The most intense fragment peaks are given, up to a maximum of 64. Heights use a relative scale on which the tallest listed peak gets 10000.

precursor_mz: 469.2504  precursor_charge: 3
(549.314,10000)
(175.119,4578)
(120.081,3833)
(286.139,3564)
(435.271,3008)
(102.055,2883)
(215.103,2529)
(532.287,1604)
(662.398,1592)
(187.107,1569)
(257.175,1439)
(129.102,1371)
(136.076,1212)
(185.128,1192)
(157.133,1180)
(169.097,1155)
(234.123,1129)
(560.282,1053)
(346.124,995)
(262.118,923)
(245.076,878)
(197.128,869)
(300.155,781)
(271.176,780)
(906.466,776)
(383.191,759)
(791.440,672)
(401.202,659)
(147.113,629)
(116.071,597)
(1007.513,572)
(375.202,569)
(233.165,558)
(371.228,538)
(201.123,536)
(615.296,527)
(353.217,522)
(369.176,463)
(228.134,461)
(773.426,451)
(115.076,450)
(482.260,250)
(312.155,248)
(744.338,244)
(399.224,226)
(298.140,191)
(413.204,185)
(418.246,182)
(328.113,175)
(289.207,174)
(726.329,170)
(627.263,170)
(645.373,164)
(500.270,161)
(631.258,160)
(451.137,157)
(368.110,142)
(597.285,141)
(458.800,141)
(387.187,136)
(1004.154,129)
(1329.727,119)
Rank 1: VDALTDEINFLR (prob. 99%)
Elemental formula: C62H100N16O21; Calculated monoisotopic mass: 1404.7249 Da; Precursor error: +3.2 ppm; Matched intensity: 79%; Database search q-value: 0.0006; Precursor neutral mass: 1404.729 Da; Stretches of unproven order: V1-D2, F10-L11
Fragment ions: 102.055 (Imm-E), 120.081 (Imm-F), 157.133 (int. AL-CO), 175.119 (y1), 185.128 (int. AL), 187.107 (a2), 215.103 (b2), 228.134 (int. IN), 234.123 (int. NF-CO), 245.076 (int. DE), 262.118 (int. NF), 271.176 (y2-NH3), 286.139 (b3), 300.155 (int. DAL), 328.113 (int. TDE-H2O), 346.124 (int. TDE), 371.228 (a4), 375.202 (int. INF), 399.224 (b4), 401.202 (int. DALT), 418.246 (y3-NH3), 435.271 (y3), 482.260 (b5-H2O), 500.270 (b5), 532.287 (y4-NH3), 549.314 (y4), 597.285 (b6-H2O), 615.296 (b6), 645.373 (y5-NH3), 662.398 (y5), 726.329 (b7-H2O), 744.338 (b7), 773.426 (y6-H2O), 791.440 (y6), 906.466 (y7), 1007.513 (y8)

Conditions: Biological source: Capra hircus. Rumen fluid bead-beaten in SDS/DTT lysis buffer, short SDS-PAGE clean-up, in-gel trypsin digestion, C18 ZipTip; nano-LC-MS/MS on Q Exactive HF, label-free quantification (FragPipe/MSFragger, IonQuant). Sample conditions: material: rumen fluid. Digestion of the proteins employed trypsin. Spectra from Q Exactive HF.